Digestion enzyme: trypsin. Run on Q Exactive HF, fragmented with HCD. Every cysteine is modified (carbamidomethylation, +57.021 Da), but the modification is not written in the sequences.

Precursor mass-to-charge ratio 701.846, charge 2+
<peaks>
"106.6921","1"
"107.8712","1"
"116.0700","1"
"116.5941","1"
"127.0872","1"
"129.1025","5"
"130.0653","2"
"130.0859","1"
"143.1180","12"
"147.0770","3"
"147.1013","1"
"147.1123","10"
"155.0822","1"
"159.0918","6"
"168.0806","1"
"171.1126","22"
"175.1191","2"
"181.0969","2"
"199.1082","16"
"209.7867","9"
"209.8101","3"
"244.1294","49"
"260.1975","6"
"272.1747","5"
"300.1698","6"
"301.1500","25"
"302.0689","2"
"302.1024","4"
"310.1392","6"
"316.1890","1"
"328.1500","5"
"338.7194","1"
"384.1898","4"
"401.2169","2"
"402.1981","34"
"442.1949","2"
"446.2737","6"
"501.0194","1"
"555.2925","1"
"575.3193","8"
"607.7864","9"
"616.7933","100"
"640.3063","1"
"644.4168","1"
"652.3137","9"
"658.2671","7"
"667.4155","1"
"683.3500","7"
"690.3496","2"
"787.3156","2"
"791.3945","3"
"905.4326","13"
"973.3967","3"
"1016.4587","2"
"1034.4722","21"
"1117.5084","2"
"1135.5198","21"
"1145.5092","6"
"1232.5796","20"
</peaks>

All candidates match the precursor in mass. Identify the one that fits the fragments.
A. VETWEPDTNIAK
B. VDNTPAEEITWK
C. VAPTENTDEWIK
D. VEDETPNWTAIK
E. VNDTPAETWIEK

Choose C, VAPTENTDEWIK.

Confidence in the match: 99%
What each peak is:
m/z 129.1025: y1-H2O
m/z 130.0859: y1-NH3
m/z 143.1180: a2
m/z 147.1123: y1
m/z 159.0918: Imm-W
m/z 171.1126: b2
m/z 181.0969: int PT-H2O
m/z 199.1082: int PT
m/z 260.1975: y2
m/z 272.1747: int WI-CO
m/z 300.1698: int WI
m/z 310.1392: int PTE-H2O
m/z 328.1500: int PTE
m/z 442.1949: int PTEN
m/z 446.2737: y3
m/z 575.3193: y4
m/z 607.7864: y10-H2O²⁺
m/z 616.7933: y10²⁺
m/z 652.3137: y11²⁺
m/z 658.2671: int PTENTD
m/z 690.3496: y5
m/z 791.3945: y6
m/z 905.4326: y7
m/z 1016.4587: y8-H2O
m/z 1034.4722: y8
m/z 1117.5084: y9-H2O
m/z 1135.5198: y9
m/z 1232.5796: y10